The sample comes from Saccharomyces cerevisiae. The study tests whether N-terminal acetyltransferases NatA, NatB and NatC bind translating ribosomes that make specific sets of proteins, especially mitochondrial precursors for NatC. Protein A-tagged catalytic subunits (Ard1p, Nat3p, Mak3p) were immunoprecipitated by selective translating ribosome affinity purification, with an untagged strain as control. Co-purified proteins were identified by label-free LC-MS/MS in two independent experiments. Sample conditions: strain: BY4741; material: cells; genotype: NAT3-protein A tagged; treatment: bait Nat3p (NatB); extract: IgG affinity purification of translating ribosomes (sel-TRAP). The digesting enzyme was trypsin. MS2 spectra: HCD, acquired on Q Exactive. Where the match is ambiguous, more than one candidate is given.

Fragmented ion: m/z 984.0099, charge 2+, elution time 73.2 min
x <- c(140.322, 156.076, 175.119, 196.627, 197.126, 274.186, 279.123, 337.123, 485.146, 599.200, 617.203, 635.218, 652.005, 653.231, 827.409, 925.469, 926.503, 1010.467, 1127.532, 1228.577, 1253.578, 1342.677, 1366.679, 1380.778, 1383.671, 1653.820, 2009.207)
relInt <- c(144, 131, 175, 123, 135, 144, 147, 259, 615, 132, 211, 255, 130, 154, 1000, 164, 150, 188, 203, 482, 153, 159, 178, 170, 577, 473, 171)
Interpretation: LTVPGGTLTSDFVEFEVR (confidence 0.90)
Formula: C89H139N21O29
Monoisotopic mass: 1966.0048 Da
Mass error: +0.2 ppm
Matched intensity: 41%
Backbone bonds with an ion: 6 of 17
From protein: Serine/threonine-protein kinase TOR2 (TOR2, P32600)
Location: 200-217
Organism: Saccharomyces cerevisiae
Order not shown by the fragments: L1-V3, P4-L8, S10-D11, F12-E16
Explained peaks:
175.119,y_1+
197.126,b_2-H2O+
274.186,y_2+
827.409,y_15++
925.469,y_7+
1127.532,y_9+
1228.577,y_10+
1653.820,y_15+